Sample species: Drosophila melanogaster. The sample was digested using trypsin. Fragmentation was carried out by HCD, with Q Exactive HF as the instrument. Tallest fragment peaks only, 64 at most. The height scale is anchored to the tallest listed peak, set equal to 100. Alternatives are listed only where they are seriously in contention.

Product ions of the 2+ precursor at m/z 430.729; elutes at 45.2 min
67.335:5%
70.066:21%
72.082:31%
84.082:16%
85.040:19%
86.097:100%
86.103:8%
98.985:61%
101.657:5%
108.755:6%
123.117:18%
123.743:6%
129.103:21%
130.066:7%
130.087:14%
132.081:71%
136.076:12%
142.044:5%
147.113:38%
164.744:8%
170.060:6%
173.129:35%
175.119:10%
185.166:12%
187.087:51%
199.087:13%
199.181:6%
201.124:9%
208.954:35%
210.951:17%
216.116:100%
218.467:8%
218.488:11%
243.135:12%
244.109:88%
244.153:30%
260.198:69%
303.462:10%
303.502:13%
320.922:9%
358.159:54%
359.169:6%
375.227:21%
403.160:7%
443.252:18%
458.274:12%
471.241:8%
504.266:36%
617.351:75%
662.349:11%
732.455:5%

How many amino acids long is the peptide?
Length: 7 residues.

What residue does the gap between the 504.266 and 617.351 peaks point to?
Difference 113.085, in line with leucine or isoleucine (L/I) (residue mass 113.084).

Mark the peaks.
y1 +K 147.113 | y2 +I 260.198 | y3 +D 375.227 | y4 +E 504.266 | y5 +I 617.351 | b2 +GW 244.109 | y1-H2O 129.103 | y1-NH3 130.087 | a2 216.116 | int. IE 243.135 | int. IED 358.159 | imm. K-NH3 84.082 | imm. L/I 86.097

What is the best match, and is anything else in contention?
#1 GWIEDIK: confident

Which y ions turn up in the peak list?
y1, y2, y3, y4 and y5.

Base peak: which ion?
The identity of the m/z 216.116 peak is a2: the first 2 residues (GW), charge 1+, minus CO.

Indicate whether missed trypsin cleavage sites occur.
No, none.